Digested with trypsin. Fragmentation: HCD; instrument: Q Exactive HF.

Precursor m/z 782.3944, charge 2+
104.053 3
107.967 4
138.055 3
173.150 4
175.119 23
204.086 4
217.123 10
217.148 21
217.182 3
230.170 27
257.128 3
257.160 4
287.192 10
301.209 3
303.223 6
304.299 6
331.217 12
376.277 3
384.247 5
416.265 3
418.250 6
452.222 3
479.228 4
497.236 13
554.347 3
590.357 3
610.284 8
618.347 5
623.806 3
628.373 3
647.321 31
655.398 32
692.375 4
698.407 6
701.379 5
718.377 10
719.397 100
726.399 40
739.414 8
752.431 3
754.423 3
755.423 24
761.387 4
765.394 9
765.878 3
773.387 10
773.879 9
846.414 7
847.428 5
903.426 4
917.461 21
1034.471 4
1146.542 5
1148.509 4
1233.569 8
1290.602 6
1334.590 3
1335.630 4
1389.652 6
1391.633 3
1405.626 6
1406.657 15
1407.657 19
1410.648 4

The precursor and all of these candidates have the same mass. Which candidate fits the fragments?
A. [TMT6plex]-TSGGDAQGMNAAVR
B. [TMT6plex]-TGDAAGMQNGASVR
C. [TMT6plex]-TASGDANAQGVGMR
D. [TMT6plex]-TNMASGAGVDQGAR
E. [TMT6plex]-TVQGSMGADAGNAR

Choice A ([TMT6plex]-TSGGDAQGMNAAVR). A count of matched b and y ions gives 15 for A, 5 for B, 9 for C, 6 for D and 4 for E.

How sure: 99%
Peak identities: 175.119 y1, 416.265 y4, 718.377 y7, 917.461 y9, 1146.542 y12, 1233.569 y13, 331.217 b1, 418.250 b2, 647.321 b5, 846.414 b7, 903.426 b8, 1034.471 b9, 1148.509 b10, 1290.602 b12, 1389.652 b13, 257.160 y2-NH3, 303.223 a1, 773.387 precursor-H2O^2, 773.879 precursor-NH3^2, 104.053 immonium M, 230.170 cleaved tag